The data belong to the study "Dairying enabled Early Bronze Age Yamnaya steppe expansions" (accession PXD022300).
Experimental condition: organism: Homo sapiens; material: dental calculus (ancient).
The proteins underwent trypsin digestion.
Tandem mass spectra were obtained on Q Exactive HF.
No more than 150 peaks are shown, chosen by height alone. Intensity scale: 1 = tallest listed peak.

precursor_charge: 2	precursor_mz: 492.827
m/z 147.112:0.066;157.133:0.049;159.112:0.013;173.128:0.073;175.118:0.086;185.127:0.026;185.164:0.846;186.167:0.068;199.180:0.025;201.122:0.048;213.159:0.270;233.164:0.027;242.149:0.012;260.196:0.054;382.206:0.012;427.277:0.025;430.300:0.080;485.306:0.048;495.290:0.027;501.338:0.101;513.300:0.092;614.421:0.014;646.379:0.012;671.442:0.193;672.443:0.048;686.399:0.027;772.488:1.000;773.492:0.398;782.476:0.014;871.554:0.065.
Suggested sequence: LVTGLAGLLK
How sure: 99%
Close rivals: n/a
Modifications: none | Calculated mass: 983.6379 Da | Matched intensity: 90% | Bond coverage: 8 of 9 | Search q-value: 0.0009 | Observed mass: 983.639 Da | Order not shown by the fragments: G7-L8
Assigned peaks: 147.112 (y1) | 157.133 (internal-LA-CO) | 173.128 (internal-VT-CO) | 185.127 (internal-LA) | 185.164 (a2) | 186.167 (a2 isotope) | 201.122 (internal-VT) | 213.159 (b2) | 242.149 (internal-GLA) | 260.196 (y2) | 427.277 (y9-H2O++) | 430.300 (y4) | 501.338 (y5) | 614.421 (y6) | 671.442 (y7) | 672.443 (y7 isotope) | 772.488 (y8) | 773.492 (y8 isotope) | 871.554 (y9)